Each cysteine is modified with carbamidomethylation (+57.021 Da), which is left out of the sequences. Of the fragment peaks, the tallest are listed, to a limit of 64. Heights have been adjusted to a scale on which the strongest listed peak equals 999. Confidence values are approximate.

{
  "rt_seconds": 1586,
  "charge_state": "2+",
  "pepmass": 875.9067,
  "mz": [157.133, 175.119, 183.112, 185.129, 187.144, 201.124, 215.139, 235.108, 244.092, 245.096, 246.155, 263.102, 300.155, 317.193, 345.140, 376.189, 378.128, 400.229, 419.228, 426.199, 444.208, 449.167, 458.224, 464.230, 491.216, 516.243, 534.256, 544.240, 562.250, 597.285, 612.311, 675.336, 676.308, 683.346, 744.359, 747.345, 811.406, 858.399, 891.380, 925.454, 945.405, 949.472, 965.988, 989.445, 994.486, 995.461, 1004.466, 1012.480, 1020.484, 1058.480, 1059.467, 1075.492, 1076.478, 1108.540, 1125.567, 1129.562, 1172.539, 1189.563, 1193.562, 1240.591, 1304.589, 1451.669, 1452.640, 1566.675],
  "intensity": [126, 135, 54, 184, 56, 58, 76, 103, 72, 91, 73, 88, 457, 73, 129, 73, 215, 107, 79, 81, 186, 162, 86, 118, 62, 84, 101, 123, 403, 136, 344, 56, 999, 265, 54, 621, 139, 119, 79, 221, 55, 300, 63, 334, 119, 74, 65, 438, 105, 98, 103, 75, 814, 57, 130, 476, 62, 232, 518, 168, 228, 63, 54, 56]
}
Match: IADFDLSNQAPDM[+15.9949]AAR
P(correct): 99%
Mods: oxidation on M13 | Calculated mass: 1749.7992 Da | Matched intensity: 72% | Neutral mass: 1749.799 Da | Residues the ladder does not order: I1-A2, N8-Q9, P11-D12
Peak identities: a2 = 157.133, y1 = 175.119, LS-H2O internal = 183.112, b2 = 185.129, LS internal = 201.124, DF-CO internal = 235.108, y2 = 246.155, DF internal = 263.102, b3 = 300.155, y3 = 317.193, FDL internal = 376.189, DFD internal = 378.128, y4-CH4SO = 400.229, ADFD internal = 449.167, y4 = 464.230, DFDL internal = 491.216, a5 = 534.256, b5-H2O = 544.240, b5 = 562.250, y6-CH4SO = 612.311, b6 = 675.336, y6 = 676.308, y7-CH4SO = 683.346, b7-H2O = 744.359, y7 = 747.345, y8-CH4SO = 811.406, b8-H2O = 858.399, y9-CH4SO = 925.454, y9 = 989.445, b9 = 1004.466, y10-CH4SO = 1012.480, b10-NH3 = 1058.480, y10 = 1076.478, y11-CH4SO = 1125.567, y11 = 1189.563, y12-CH4SO = 1240.591, y12 = 1304.589, y13 = 1451.669, y14 = 1566.675

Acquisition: Sample origin: Nicotiana benthamiana. Sample conditions: material: leaf; treatment: biotin labelling; extract: streptavidin enrichment of biotinylated proteins. The sample was digested using trypsin. For these measurements the instrument was Q Exactive and fragmentation was done by HCD.